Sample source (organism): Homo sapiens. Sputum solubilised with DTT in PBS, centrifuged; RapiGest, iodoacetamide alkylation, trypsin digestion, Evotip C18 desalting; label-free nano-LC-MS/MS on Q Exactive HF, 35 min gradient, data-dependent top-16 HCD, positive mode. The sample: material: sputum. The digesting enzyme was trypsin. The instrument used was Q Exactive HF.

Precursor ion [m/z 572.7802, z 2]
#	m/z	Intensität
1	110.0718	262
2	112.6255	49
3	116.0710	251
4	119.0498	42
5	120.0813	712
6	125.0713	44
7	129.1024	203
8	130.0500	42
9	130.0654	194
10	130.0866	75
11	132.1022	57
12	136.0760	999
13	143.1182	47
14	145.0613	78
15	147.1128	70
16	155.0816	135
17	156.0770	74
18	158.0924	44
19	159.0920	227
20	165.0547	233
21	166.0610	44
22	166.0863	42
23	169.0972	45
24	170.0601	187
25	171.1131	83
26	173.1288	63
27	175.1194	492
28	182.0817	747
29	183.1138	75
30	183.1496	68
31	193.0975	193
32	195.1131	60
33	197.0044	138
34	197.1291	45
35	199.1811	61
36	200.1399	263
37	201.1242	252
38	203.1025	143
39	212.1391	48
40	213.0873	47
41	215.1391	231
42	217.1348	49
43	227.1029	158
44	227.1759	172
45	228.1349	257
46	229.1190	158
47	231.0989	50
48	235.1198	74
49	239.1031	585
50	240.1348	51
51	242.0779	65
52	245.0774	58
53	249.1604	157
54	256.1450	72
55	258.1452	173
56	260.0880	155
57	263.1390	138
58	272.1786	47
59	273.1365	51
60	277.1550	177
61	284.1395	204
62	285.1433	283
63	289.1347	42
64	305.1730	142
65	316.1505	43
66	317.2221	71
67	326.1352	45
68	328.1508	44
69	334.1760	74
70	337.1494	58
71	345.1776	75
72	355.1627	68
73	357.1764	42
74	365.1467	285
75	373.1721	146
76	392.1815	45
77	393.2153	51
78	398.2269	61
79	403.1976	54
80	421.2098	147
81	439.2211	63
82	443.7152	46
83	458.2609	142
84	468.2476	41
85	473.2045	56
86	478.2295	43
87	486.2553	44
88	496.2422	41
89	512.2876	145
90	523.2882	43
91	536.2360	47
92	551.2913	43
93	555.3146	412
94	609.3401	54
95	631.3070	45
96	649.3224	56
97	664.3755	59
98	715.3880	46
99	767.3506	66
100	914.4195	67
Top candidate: IDSGLYLGSGY
ID confidence: 99%
Competing matches: none in contention
Monoisotopic mass: 1143.5448 Da
Share of listed intensity explained: 34%
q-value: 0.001
From protein: Lactotransferrin (LTF, P02788)
Protein positions: 333-343
Specificity: one end was not made by the enzyme
Ions assigned: y1 at 182.0817, y2 at 239.1031, y3 at 326.1352, y5 at 496.2422, b2 at 229.1190, b3 at 316.1505, b4 at 373.1721, b5 at 486.2553, b6 at 649.3224, y4-H2O at 365.1467, y5-H2O at 478.2295, b4-H2O at 355.1627, b5-H2O at 468.2476, b6-H2O at 631.3070, a2 at 201.1242, a4 at 345.1776, a5 at 458.2609, internal SGL-H2O at 240.1348, internal DSG-H2O at 242.0779, internal SGL at 258.1452, internal DSG at 260.0880, internal GLY at 334.1760, internal SGLY at 421.2098, immonium Y at 136.0760